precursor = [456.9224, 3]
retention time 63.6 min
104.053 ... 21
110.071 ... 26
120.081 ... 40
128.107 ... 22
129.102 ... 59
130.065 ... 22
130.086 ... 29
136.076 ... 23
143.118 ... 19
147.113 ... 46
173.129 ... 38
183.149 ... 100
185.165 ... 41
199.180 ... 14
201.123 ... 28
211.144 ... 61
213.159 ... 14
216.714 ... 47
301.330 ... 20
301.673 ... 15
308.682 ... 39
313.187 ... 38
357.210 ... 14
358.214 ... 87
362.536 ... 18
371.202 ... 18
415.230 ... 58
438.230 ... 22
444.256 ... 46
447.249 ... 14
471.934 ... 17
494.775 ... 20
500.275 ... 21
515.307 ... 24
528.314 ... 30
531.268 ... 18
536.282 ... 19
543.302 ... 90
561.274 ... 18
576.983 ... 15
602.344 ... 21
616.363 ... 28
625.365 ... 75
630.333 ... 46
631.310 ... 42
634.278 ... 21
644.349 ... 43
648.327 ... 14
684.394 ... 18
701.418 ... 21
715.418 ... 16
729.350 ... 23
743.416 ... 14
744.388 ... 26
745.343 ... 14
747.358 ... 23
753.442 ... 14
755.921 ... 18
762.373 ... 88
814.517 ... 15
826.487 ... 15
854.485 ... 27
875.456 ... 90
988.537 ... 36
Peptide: KIEEMLPLGPNK
Conf.: 99%
Modifications: none; Precursor error: -2.1 ppm; Intensity explained: 22%; Bonds covered: 6 of 11; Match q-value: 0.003; Source protein: Constitutive coactivator of peroxisome proliferator-activated receptor gamma (Fam120b, Q6RI63); Residues: 283-294; Taxon: Mus musculus
Ions assigned: y6 at 625.365; y1-H2O at 129.102; y4 at 415.230; y1 at 147.113; b5 at 631.310; y6++ at 313.187; y5 at 528.314; y1-NH3 at 130.086; b6 at 744.388; b4 at 500.275; imm M at 104.053
Probably co-isolated: VTSRWIPLINERTDK (4+), giving b2 at 201.123; b4 at 444.256; b5 at 630.333; y5 at 648.327; b6 at 743.416; y6 at 762.373; y7 at 875.456; y8 at 988.537

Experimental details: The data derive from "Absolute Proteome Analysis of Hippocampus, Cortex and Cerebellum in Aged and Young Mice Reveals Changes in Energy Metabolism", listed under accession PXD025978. Taxon: Mus musculus. Recorded for this sample: strain: C57BL/10J; extract: SDS lysate, MED FASP LysC and trypsin digest. Protease: trypsin. The fragmentation method was HCD, and the measurements were made on Q Exactive HF.